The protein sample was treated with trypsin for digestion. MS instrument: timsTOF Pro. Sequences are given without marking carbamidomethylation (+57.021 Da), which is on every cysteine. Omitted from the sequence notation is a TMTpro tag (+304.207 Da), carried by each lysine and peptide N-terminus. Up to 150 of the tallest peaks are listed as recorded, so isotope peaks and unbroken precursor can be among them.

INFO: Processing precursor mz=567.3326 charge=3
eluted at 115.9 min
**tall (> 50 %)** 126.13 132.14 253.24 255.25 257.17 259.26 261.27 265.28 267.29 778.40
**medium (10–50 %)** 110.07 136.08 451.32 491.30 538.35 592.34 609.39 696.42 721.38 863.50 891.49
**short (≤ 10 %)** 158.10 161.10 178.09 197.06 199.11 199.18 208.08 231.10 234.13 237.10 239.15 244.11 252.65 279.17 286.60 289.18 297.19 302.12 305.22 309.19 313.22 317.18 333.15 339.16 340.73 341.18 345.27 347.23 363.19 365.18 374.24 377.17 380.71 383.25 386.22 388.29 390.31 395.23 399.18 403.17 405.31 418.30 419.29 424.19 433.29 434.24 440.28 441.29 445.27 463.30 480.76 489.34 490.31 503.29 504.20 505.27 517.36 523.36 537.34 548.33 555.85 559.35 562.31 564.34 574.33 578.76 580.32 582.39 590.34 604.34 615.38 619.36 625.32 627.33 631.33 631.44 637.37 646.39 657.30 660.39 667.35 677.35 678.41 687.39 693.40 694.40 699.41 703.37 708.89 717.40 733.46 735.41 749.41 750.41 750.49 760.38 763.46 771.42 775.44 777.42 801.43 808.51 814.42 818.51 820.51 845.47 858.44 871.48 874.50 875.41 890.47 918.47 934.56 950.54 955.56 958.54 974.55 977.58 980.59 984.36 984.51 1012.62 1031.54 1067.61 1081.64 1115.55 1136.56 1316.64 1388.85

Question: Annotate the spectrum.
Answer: 126.13 (tag reporter) | 132.14 (tag reporter) | 451.32 (y1) | 463.30 (a1) | 490.31 (y7^2+) | 491.30 (b1) | 538.35 (y2) | 564.34 (a2) | 574.33 (b2-18) | 592.34 (b2) | 609.39 (y3) | 678.41 (y4-18) | 696.42 (y4) | 703.37 (b3-18) | 721.38 (b3) | 750.41 (a4) | 760.38 (b4-18) | 778.40 (b4) | 863.50 (a5) | 891.49 (b5)

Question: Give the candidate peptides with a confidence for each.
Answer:
1) WTEGLISASK - very strong

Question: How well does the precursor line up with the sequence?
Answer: Using the theoretical m/z of 567.3340, one obtains an error of -2.5 ppm.

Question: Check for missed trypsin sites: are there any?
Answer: None.

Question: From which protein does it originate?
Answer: Huntingtin-interacting protein 1 (I79_007259, G3HA18), residues 919 to 928 (shared; other genes: 6).

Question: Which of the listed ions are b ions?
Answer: b1, b2, b3, b4 and b5.